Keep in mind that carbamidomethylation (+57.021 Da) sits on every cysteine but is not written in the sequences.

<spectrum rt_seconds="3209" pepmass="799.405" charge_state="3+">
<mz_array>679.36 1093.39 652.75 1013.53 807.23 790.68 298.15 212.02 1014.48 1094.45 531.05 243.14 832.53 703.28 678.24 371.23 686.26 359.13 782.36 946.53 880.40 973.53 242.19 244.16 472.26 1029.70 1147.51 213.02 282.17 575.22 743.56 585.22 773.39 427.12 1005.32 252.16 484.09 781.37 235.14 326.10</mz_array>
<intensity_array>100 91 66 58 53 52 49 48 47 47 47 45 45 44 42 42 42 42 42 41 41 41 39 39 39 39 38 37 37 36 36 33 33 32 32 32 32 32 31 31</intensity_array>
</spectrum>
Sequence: RM(+15.99)NIFEASQPNFLEQLDLSK
Posterior probability: 0.90
Mods: oxidation on M2
Chemical formula: C105H166N28O34S
Calculated monoisotopic mass: 2395.1842 Da
Intensity explained: 22%
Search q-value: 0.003
Species: Bacillus subtilis
Neutral mass: 2395.193 Da
Matched peaks: {"y5": 575.22, "b11²⁺ or y11²⁺": 652.75, "b5": 678.24, "y6": 703.28, "b6": 807.23, "b9": 1093.39, "b9 isotope": 1094.45}

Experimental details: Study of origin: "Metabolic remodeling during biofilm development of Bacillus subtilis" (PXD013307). The sample was prepared from Bacillus subtilis subsp. subtilis NCIB 3610 = ATCC 6051 = DSM 10. Sample details: strain: NCIB 3610; material: pellicle biofilm cells; time: 32 h. The proteins had been digested by trypsin. Fragment ions were generated by HCD. MS2 resolution: low (0.5 m/z tolerance).